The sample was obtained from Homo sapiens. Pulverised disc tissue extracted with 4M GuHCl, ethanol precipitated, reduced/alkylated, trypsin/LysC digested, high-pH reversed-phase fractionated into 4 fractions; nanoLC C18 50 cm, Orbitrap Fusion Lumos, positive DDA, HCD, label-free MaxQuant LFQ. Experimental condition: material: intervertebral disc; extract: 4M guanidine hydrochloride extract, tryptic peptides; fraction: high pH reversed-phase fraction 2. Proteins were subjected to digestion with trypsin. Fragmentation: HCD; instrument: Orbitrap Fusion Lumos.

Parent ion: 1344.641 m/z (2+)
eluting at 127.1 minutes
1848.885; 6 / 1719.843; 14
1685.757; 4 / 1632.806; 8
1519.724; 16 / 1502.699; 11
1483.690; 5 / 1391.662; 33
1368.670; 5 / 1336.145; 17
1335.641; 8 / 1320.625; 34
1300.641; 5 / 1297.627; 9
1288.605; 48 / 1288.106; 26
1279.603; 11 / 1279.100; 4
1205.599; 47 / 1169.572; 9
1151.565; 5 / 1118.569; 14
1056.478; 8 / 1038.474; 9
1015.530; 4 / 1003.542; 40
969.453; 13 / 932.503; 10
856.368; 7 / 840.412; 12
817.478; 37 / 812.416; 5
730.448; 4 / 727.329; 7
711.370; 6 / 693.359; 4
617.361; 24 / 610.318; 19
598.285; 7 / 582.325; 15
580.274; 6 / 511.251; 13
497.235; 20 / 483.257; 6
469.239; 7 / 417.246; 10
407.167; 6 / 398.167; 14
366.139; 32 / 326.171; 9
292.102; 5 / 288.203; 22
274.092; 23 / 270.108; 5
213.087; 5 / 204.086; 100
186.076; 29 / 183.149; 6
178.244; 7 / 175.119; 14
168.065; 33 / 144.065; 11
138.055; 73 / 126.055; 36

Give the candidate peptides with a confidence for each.
LPDGQVTEESLQADSDADSISLELR, 99%

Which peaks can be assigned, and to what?
y1 = 175.12; a2 = 183.15; internal-PD = 213.09; internal-PDG = 270.11; y2 = 288.20; b3 = 326.17; internal-PDGQ = 398.17; y3 = 417.25; a5 = 483.26; internal-PDGQV = 497.24; b5 = 511.25; a6 = 582.33; internal-PDGQVT = 598.29; b6 = 610.32; y5 = 617.36; b7-18 = 693.36; b7 = 711.37; y6 = 730.45; a8 = 812.42; y7 = 817.48; b8 = 840.41; y8 = 932.50; b9 = 969.45; y9 = 1003.54; b10-18 = 1038.47; b10 = 1056.48; y10 = 1118.57; b11-18 = 1151.57; b11 = 1169.57; y11 = 1205.60; y24-18^2+ = 1279.10; b12-18 = 1279.60; y24^2+ = 1288.11; y24^2+ isotope = 1288.61; b12 = 1297.63; y12 = 1320.63; prec-18^2+ = 1335.64; prec-17^2+ = 1336.15; b13 = 1368.67; y13 = 1391.66; b14 = 1483.69; y14-17 = 1502.70; y14 = 1519.72; y15 = 1632.81; b16 = 1685.76; y16 = 1719.84; y17 = 1848.89

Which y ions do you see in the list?
y1, y2, y3, y5, y6, y7, y8, y9, y10, y11, y12, y13, y14, y15, y16, y17 and y24.